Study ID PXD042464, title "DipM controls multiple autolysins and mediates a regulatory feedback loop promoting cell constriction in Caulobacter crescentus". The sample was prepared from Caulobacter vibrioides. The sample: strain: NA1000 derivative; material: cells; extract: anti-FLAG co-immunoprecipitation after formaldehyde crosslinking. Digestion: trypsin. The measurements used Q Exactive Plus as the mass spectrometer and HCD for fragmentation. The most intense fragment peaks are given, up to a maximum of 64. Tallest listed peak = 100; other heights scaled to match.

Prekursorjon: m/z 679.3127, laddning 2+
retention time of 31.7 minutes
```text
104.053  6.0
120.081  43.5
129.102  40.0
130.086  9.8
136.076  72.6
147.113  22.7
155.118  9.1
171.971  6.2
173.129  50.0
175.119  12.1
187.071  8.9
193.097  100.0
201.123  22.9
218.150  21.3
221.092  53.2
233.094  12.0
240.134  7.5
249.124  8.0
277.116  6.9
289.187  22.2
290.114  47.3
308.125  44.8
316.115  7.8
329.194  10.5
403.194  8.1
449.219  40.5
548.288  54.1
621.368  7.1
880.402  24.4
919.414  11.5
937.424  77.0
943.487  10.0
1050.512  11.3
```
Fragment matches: 147.113 -> y1 +K, 218.150 -> y2 +A, 289.187 -> y3 +A, 449.219 -> y4 +C[Carbamidomethyl], 548.288 -> y5 +V, 880.402 -> y7 +NW[Dioxidation], 937.424 -> y8 +G, 1050.512 -> y9 +L, 221.092 -> b2 +GY, 308.125 -> b3 +S, 129.102 -> y1-H2O, 130.086 -> y1-NH3, 201.123 -> y2-NH3, 290.114 -> b3-H2O, 403.194 -> b4-H2O, 193.097 -> a2, 136.076 -> imm(Y)
Top candidate: GYSLGNW[Dioxidation]VC[Carbamidomethyl]AAK
Probability correct: 0.90
Competing matches: -
Chemical formula: C59H88N16O19S
Error: -1.8 ppm
Intensity explained: 76%
Backbone bonds with an ion: 9 of 11
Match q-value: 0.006
Stretches of unproven order: G1-Y2, N6-W7